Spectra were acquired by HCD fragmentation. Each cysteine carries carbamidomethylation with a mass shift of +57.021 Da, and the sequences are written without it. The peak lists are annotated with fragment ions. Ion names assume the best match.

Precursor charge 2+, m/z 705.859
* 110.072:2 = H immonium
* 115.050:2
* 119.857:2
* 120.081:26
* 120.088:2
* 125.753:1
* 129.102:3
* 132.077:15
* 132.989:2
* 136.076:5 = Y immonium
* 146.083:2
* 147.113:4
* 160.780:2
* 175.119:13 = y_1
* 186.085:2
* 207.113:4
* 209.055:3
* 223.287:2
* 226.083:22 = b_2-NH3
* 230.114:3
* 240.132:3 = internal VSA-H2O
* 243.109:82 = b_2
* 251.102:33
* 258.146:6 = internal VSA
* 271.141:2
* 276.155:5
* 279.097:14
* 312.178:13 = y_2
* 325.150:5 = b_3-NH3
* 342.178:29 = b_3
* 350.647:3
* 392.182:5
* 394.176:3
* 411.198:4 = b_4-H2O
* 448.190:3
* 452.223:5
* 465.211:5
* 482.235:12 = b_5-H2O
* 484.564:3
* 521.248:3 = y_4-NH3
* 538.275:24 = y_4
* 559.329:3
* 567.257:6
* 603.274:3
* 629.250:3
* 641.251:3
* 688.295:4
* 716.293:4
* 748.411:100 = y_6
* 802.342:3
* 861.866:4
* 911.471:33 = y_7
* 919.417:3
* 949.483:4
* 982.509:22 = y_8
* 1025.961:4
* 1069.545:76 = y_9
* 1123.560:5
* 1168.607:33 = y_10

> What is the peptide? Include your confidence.
NQVSAYPLPEHR [very high, 99%]

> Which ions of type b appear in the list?
b2 and b3.

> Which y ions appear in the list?
y1, y2, y4, y6, y7, y8, y9 and y10.

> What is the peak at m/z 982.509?
m/z 982.509 corresponds to y_8, i.e. the last 8 residues (AYPLPEHR), charge 1+.